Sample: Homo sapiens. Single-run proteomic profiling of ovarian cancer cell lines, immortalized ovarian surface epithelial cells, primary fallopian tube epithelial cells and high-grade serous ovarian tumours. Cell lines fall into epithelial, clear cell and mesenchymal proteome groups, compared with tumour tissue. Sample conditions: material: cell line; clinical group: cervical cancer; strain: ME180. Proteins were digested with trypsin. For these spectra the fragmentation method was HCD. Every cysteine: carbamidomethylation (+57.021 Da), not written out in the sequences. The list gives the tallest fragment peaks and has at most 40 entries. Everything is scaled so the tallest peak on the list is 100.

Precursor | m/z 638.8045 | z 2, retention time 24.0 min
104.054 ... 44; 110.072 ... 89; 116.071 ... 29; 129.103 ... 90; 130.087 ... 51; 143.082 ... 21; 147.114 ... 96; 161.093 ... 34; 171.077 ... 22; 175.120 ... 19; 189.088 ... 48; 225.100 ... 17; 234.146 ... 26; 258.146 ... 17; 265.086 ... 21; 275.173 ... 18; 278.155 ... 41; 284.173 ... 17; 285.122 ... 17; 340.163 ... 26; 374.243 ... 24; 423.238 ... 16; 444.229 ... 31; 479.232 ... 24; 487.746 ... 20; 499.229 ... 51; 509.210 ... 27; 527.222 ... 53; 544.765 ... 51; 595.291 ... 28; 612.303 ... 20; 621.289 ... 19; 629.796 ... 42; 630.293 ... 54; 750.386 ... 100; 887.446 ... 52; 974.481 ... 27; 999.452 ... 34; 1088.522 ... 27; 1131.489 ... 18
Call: STNSHLGTSNMK [very high, 99%]
Modifications: none
Calculated monoisotopic mass: 1275.5877 Da
Intensity explained: 82%
Cleavages seen: 8 of 11
Protein match: Replication factor C subunit 1 (RFC1, P35251)
Position in protein: 131-142
Residues whose order the peaks leave open: L6-T8, S9-N10
Fragment assignments:
104.054 ... 44 = Imm-M; 110.072 ... 89 = Imm-H; 116.071 ... 29 = none; 129.103 ... 90 = y1-H2O; 130.087 ... 51 = y1-NH3; 143.082 ... 21 = none; 147.114 ... 96 = y1; 161.093 ... 34 = a2; 171.077 ... 22 = b2-H2O; 175.120 ... 19 = none; 189.088 ... 48 = b2; 225.100 ... 17 = int. SH; 234.146 ... 26 = none; 258.146 ... 17 = none; 265.086 ... 21 = none; 275.173 ... 18 = none; 278.155 ... 41 = y2; 284.173 ... 17 = none; 285.122 ... 17 = b3-H2O; 340.163 ... 26 = b7-H2O++; 374.243 ... 24 = none; 423.238 ... 16 = none; 444.229 ... 31 = y8++; 479.232 ... 24 = y4; 487.746 ... 20 = y9++; 499.229 ... 51 = a5; 509.210 ... 27 = b5-H2O; 527.222 ... 53 = b5; 544.765 ... 51 = y10++; 595.291 ... 28 = y11++; 612.303 ... 20 = none; 621.289 ... 19 = none; 629.796 ... 42 = p-H2O++; 630.293 ... 54 = p-NH3++; 750.386 ... 100 = y7; 887.446 ... 52 = y8; 974.481 ... 27 = y9; 999.452 ... 34 = b10; 1088.522 ... 27 = y10; 1131.489 ... 18 = none